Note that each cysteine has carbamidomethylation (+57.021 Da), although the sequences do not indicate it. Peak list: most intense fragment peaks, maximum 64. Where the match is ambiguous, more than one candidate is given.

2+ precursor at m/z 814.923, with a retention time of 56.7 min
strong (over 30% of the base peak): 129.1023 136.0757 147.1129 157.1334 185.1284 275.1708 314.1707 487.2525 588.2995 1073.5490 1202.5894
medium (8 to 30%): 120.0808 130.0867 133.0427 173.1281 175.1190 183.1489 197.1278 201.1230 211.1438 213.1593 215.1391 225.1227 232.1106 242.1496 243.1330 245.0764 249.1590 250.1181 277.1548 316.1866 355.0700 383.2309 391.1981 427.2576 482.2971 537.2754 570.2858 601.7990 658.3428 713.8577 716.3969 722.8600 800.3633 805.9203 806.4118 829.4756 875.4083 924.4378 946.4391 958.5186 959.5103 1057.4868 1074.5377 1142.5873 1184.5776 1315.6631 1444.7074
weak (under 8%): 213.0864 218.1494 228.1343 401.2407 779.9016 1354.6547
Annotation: 147.1129 [y1 +K], 218.1494 [y2 +A], 275.1708 [y3 +G], 487.2525 [y5 +PD], 588.2995 [y6 +T], 716.3969 [y7 +K], 829.4756 [y8 +L], 958.5186 [y9 +E], 1073.5490 [y10 +D], 537.2754 [y10++], 1202.5894 [y11 +E], 601.7990 [y11++], 1315.6631 [y12 +I], 658.3428 [y12++], 1444.7074 [y13 +E], 722.8600 [y13++], 185.1284 [b2 +AI], 314.1707 [b3 +E], 427.2576 [b4 +I], 800.3633 [b7 +EDE], 1142.5873 [b10 +LKT], 1354.6547 [b12 +PD], 129.1023 [y1-H2O], 130.0867 [y1-NH3], 201.1230 [y2-NH3], 570.2858 [y6-H2O], 1184.5776 [y11-H2O], 713.8577 [y13-H2O++], 157.1334 [a2], 805.9203 [precursor-H2O++], 806.4118 [precursor-NH3++], 213.0864 [int PD], 215.1391 [int IE-CO], 225.1227 [int IE-H2O], 243.1330 [int IE], 245.0764 [int ED]
Candidate sequences:
1. AIEIEDELKTPDGAK - secure, 99%
Modified residues: none
Backbone bonds with an ion: 12 of 14
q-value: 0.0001
Protein: Alanine aminotransferase (GL50803_0012150, A8BW60)
Location: 31-45
Order not shown by the fragments: A1-I2, P11-D12

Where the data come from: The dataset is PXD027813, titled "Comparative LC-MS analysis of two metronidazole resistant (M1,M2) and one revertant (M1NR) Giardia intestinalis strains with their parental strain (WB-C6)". The sample derives from Giardia lamblia ATCC 50803. Recorded for this sample: material: trophozoite cells; medium: TYI-S-33; strain: WB-C6; genotype: parental, metronidazole sensitive. The digestion used trypsin. How were the spectra acquired? On Q Exactive Plus, using HCD.